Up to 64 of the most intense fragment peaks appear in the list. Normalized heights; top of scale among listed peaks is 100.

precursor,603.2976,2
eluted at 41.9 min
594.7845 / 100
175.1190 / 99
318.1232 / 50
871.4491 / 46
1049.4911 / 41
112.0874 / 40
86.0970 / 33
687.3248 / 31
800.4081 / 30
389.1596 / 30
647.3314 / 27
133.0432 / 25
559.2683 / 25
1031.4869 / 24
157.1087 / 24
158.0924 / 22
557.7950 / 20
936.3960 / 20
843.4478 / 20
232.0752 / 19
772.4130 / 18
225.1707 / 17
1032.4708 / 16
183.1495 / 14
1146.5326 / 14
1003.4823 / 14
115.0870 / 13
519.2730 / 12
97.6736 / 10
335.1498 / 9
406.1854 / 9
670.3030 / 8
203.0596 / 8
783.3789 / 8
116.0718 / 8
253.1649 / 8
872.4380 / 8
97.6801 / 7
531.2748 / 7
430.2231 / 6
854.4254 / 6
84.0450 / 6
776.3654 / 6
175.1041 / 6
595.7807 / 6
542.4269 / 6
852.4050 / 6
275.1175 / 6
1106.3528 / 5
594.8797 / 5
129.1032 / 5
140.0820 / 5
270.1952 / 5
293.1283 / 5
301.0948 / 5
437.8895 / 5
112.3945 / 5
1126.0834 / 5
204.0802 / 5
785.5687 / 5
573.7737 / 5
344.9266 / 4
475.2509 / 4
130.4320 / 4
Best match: RLC[Carbamidomethyl]EQIAC[Carbamidomethyl]R
Conf.: confident, 99%
Modifications: carbamidomethylation on C3 and carbamidomethylation on C8
Calculated mass: 1204.5805 Da
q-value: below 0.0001
From protein: Uncharacterized protein (LtaPh_3408100, A0A640KRK2)
Observed mass: 1204.581 Da
Residues whose order the peaks leave open: none
Peaks accounted for:
594.7845 / 100 prec-17(2+)
175.1190 / 99 y1
318.1232 / 50 y2-17
871.4491 / 46 b7
1049.4911 / 41 y8
112.0874 / 40 R-17 immonium
86.0970 / 33 L/I immonium
687.3248 / 31 b5
800.4081 / 30 b6
389.1596 / 30 y3-17
647.3314 / 27 y5
133.0432 / 25 C(cam) immonium
559.2683 / 25 b4
1031.4869 / 24 b8
157.1087 / 24 y1-18
158.0924 / 22 y1-17
557.7950 / 20 ?
936.3960 / 20 y7
843.4478 / 20 a7
232.0752 / 19 AC[Carbamidomethyl] internal
772.4130 / 18 a6
225.1707 / 17 ?
1032.4708 / 16 y8-17
183.1495 / 14 ?
1146.5326 / 14 ?
1003.4823 / 14 a8
115.0870 / 13 ?
519.2730 / 12 y4
97.6736 / 10 ?
335.1498 / 9 y2
406.1854 / 9 y3
670.3030 / 8 b5-17
203.0596 / 8 ?
783.3789 / 8 b6-17
116.0718 / 8 ?
253.1649 / 8 b2-17
872.4380 / 8 ?
97.6801 / 7 ?
531.2748 / 7 a4
430.2231 / 6 b3
854.4254 / 6 b7-17
84.0450 / 6 E-18 immonium
776.3654 / 6 y6
175.1041 / 6 ?
595.7807 / 6 ?
542.4269 / 6 ?
852.4050 / 6 ?
275.1175 / 6 ?
1106.3528 / 5 ?
594.8797 / 5 ?
129.1032 / 5 ?
140.0820 / 5 ?
270.1952 / 5 b2
293.1283 / 5 ?
301.0948 / 5 ?
437.8895 / 5 ?
112.3945 / 5 ?
1126.0834 / 5 ?
204.0802 / 5 AC[Carbamidomethyl]-28 internal
785.5687 / 5 ?
573.7737 / 5 ?
344.9266 / 4 ?
475.2509 / 4 ?
130.4320 / 4 ?

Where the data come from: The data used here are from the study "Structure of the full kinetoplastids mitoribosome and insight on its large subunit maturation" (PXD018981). The study covers Leishmania tarentolae and Trypanosoma cruzi cruzi. Digestion protease: trypsin. Which instrument and fragmentation? Q Exactive and HCD.